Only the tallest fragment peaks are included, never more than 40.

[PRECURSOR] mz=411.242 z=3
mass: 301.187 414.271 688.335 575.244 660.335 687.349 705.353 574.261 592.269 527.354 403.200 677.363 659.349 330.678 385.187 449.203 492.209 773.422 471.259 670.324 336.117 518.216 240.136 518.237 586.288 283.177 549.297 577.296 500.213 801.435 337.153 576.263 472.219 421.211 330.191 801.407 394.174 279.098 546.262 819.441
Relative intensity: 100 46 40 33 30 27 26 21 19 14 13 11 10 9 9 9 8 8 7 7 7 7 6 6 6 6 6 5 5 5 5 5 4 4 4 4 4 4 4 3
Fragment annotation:
301.187 → y3 +PGK
414.271 → y4 +L
527.354 → y5 +I
592.269 → b5
705.353 → b6 +I
283.177 → y3-H2O
240.136 → b2-NH3
403.200 → b3-NH3
518.216 → b4-NH3
574.261 → b5-H2O
575.244 → b5-NH3
687.349 → b6-H2O
688.335 → b6-NH3
801.407 → b7-NH3
677.363 → a6
279.098 → YD internal
336.117 → YDG internal
449.203 → YDGI internal
First choice: QKYDGIILPGK (confidence 0.90)
Mods: none | Formula: C57H94N14O16 | Share of listed intensity explained: 72% | Cleavages seen: 4 of 10 | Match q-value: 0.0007 | Protein match: Large ribosomal subunit protein uL5 (Rpl11, Q9CXW4) | Location: 168-178 | Order not shown by the fragments: Q1-G5, P9-K11

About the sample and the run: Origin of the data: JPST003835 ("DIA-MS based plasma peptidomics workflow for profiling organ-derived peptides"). The origin of the sample is Mus musculus. Conditions of this sample: material: liver; extract: endogenous peptide extract. The peptides were measured without protease digestion. The mass spectrometer was timsTOF HT.